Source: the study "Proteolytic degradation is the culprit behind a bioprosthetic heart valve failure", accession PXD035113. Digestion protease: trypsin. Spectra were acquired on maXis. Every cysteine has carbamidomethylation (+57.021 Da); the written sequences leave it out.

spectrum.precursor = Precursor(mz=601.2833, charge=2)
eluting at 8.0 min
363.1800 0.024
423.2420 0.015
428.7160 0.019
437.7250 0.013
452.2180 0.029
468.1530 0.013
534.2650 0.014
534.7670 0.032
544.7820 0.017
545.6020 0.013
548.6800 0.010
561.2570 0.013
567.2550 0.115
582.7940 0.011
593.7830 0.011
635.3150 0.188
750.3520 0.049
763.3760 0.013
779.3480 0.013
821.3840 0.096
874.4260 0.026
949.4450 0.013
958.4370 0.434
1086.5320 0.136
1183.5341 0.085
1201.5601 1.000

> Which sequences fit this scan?
DKHADPDFTR, high

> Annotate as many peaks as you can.
b3-H2O (363.1800), y3 (423.2420), b4 (452.2180), y9-H2O++ (534.7670), b5 (567.2550), y5 (635.3150), y6 (750.3520), y7 (821.3840), y8 (958.4370), y9 (1086.5320), parent (1201.5601)

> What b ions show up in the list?
b4 and b5.

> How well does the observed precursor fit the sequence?
Theoretical m/z 601.2835; mass error -0.3 ppm.

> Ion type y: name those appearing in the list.
y3, y5, y6, y7, y8 and y9.

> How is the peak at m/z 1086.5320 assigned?
The ion at m/z 1086.5320 is y9, corresponding to the last 9 residues (KHADPDFTR), charge 1+.